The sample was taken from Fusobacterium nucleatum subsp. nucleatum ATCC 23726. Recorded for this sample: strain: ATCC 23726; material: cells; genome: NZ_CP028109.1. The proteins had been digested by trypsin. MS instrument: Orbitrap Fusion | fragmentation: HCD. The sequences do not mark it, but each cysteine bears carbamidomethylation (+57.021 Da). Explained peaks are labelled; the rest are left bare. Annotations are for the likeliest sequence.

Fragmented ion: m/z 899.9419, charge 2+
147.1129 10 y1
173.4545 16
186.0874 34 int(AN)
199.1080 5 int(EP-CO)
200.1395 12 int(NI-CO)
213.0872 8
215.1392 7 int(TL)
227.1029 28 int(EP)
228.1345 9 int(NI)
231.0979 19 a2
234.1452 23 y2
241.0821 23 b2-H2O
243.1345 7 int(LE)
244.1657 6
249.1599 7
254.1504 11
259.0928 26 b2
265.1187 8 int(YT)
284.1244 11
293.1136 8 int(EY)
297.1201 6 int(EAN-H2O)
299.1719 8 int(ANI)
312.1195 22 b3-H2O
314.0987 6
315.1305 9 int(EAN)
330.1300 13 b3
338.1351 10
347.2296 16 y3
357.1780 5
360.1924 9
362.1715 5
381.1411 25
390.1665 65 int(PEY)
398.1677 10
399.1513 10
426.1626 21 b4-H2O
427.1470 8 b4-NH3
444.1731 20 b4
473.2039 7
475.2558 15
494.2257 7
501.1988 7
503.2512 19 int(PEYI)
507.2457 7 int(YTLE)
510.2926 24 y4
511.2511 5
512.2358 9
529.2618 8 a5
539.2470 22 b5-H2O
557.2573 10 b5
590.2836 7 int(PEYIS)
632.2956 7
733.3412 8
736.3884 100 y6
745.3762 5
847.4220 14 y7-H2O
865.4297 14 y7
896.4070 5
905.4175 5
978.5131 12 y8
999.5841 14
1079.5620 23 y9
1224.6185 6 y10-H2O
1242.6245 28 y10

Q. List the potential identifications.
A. EEANIYTLEPEYISK (very high)

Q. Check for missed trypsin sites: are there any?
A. Missed sites: 0.

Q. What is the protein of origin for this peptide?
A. Universal bacterial protein YeaZ (yeaZ, D5REG8), residues 193 to 207.